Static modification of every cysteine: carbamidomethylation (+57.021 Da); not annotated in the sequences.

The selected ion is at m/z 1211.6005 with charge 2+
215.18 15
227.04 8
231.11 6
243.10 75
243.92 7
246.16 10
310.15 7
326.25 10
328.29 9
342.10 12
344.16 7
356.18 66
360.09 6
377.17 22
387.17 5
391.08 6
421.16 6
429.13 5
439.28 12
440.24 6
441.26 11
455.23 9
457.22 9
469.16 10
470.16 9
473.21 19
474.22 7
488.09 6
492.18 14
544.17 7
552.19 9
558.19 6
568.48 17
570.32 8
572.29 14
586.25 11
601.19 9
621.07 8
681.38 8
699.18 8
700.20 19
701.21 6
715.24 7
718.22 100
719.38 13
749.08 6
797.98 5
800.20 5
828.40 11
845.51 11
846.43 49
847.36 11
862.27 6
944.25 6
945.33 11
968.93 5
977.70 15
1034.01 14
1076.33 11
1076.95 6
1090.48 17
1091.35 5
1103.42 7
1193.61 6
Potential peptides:
#1 LELLTEEQFNEMVKPEDMVK	confident
Modified residues: none | Theoretical neutral mass: 2421.1807 Da | Error: +2.4 ppm | Matched intensity: 62% | Backbone bonds with an ion: 13 of 19 | Taxon: Bacillus subtilis | Residues the ladder does not order: L1-E2, Q8-F9, N10-M12, P15-E16, V19-K20
Labelled peaks:
- 215.18: a2
- 243.10: b2
- 246.16: y2
- 328.29: a3
- 356.18: b3
- 360.09: y3-NH3
- 377.17: y3
- 441.26: a4
- 469.16: b4
- 492.18: y4
- 552.19: b5-H2O
- 570.32: b5
- 681.38: b6-H2O
- 700.20: y6-H2O
- 718.22: y6
- 719.38: y6 M+1
- 797.98: y13 2+
- 828.40: b7
- 846.43: y7
- 847.36: y7 M+1
- 862.27: y14 2+
- 945.33: y8
- 1034.01: y17 2+
- 1090.48: y18 2+
- 1103.42: b9

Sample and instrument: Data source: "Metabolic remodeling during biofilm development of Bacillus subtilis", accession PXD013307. The origin of the sample is Bacillus subtilis subsp. subtilis NCIB 3610 = ATCC 6051 = DSM 10. Conditions of this sample: strain: NCIB 3610; material: pellicle biofilm cells; time: 28 h. Cleaved with trypsin. Acquired with HCD fragmentation. The fragment scans are low resolution (about ±0.5 m/z).